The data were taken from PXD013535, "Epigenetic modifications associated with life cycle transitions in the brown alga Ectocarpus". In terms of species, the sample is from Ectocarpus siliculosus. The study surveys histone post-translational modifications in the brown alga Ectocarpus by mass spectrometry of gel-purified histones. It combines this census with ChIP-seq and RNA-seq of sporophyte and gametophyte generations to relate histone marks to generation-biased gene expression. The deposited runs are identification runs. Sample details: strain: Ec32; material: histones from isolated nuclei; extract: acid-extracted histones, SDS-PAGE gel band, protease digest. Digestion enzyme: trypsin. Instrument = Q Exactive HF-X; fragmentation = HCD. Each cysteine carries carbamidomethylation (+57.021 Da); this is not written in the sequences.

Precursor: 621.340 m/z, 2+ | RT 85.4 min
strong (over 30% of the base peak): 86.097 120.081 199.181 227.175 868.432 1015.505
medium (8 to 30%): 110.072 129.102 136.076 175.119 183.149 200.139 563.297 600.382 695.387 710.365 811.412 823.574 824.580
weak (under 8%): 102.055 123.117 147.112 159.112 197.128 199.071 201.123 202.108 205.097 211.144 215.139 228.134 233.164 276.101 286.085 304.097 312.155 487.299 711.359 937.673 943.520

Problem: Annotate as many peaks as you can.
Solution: imm. L/I = 86.097, a2 = 199.181, y9 = 1015.505, imm. F = 120.081, b2 = 227.175, y8 = 868.432, y1 = 175.119, y5 = 563.297, y6 = 710.365, y7 = 811.412, internal-FG = 205.097, internal-SL = 201.123

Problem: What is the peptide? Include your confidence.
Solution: LLFGTFGSLMR
Confidence: confident

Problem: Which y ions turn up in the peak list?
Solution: y1, y5, y6, y7, y8 and y9.